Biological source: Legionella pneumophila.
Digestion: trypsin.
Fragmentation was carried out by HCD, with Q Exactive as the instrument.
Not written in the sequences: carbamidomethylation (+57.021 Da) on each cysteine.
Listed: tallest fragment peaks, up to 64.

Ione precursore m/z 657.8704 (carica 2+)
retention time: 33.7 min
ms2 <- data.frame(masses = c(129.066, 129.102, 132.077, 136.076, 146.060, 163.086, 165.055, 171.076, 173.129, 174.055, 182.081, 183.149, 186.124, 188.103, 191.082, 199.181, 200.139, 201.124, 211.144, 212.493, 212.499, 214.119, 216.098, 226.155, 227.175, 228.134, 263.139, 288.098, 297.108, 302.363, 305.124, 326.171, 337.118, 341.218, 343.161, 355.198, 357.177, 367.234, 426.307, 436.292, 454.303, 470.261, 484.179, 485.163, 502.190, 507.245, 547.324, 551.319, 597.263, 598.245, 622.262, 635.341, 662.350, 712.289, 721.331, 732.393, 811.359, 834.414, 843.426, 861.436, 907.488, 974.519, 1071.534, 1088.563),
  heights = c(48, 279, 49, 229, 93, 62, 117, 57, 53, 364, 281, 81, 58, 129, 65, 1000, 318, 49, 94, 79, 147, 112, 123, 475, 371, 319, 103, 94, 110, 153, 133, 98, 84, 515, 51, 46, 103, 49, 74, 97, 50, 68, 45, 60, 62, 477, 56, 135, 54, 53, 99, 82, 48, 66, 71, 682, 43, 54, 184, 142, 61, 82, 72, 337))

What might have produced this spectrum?
IINIEPKPIDY
Est. probability: 99%
Not ruled out: none

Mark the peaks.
[(182.081, "y1+"), (297.108, "y2+"), (507.245, "y4+"), (635.341, "y5+"), (732.393, "y6+"), (861.436, "y7+"), (974.519, "y8+"), (1088.563, "y9+"), (227.175, "b2+"), (341.218, "b3+"), (454.303, "b4+"), (843.426, "y7-H2O+"), (1071.534, "y9-NH3+"), (436.292, "b4-H2O+"), (199.181, "a2+"), (426.307, "a4+"), (183.149, "PI-CO internal"), (200.139, "IN-CO internal"), (211.144, "PI internal"), (226.155, "PK internal"), (228.134, "IN internal"), (326.171, "PID internal"), (355.198, "EPK internal"), (357.177, "NIE internal"), (470.261, "INIE internal"), (551.319, "PKPID internal"), (136.076, "immonium Y")]